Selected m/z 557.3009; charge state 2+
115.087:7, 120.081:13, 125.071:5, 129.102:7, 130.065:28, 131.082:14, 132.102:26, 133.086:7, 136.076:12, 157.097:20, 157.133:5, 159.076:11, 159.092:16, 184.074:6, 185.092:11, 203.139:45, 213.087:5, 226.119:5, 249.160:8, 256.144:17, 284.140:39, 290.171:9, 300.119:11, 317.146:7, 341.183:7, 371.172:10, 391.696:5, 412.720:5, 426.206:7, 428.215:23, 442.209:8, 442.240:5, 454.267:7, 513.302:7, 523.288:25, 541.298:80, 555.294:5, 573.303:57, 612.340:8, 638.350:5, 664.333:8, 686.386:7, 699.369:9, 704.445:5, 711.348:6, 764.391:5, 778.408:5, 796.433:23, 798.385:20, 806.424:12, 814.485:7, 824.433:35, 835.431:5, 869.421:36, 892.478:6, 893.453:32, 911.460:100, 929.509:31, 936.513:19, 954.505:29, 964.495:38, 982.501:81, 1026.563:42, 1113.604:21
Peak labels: y1 (132.102) | y2 (203.139) | y3 (290.171) | y5 (573.303) | y6 (686.386) | y7 (814.485) | y8 (929.509) | y9 (1026.563) | b2 (185.092) | b3 (300.119) | b4 (428.215) | b5 (541.298) | b6 (638.350) | b7 (824.433) | b7++ (412.720) | b8 (911.460) | b9 (982.501) | y5-H2O (555.294) | b5-H2O (523.288) | b7-H2O (806.424) | b8-H2O (893.453) | b9-H2O (964.495) | a2 (157.097) | a5 (513.302) | a7 (796.433) | a9 (954.505) | SA-CO internal (131.082) | SA internal (159.076) | PD internal (213.087) | PW-CO internal (256.144) | PW internal (284.140) | PDK internal (341.183) | PWS internal (371.172) | PWSA internal (442.209) | PDKI internal (454.267) | W immonium (159.092)
Proposed sequence: SPDKIPWSAL (confident, 99%)
PTMs: none
Chemical formula: C52H80N12O15
Monoisotopic mass: 1112.5866 Da
Precursor error: +0.6 ppm
Matched intensity: 76%
Bonds covered: 9 of 9

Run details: Species of origin: Homo sapiens. Experimental condition: material: primary tumor tissue (colon); clinical group: mucinous adenocarcinoma; extract: HLA class I peptides (W6/32 immunoprecipitation). Take into account that no protease digestion was applied to these peptides. These spectra were measured on Orbitrap Ascend.